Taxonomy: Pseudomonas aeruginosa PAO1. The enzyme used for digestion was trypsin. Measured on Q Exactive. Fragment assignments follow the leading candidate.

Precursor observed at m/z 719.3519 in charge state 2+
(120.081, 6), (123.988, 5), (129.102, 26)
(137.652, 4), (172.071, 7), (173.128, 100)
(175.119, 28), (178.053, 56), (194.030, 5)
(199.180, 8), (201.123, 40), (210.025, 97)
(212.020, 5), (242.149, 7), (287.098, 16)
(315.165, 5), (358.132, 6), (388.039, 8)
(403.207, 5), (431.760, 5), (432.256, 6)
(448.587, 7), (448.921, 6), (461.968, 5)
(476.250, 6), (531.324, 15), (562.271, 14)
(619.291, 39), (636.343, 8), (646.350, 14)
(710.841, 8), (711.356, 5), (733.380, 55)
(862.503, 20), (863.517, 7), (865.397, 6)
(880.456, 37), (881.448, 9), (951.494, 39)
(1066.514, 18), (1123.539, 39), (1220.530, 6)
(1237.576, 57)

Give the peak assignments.
y(1)+ 175.119
y(4)+ 531.324
y(5)+ 646.350
y(6)+ 733.380
y(7)+ 880.456
y(8)+ 951.494
y(8)++ 476.250
y(9)+ 1066.514
y(10)+ 1123.539
y(10)++ 562.271
y(11)+ 1237.576
y(11)++ 619.291
b(2)+ 201.123
b(3)+ 315.165
a(2)+ 173.128
parent-NH3++ 710.841
int NG 172.071
int NGD 287.098
int NGDA 358.132
imm F 120.081

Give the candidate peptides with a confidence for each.
SINGDAFSDEVKR
Estimated confidence: high, 99%
Close rivals: nothing close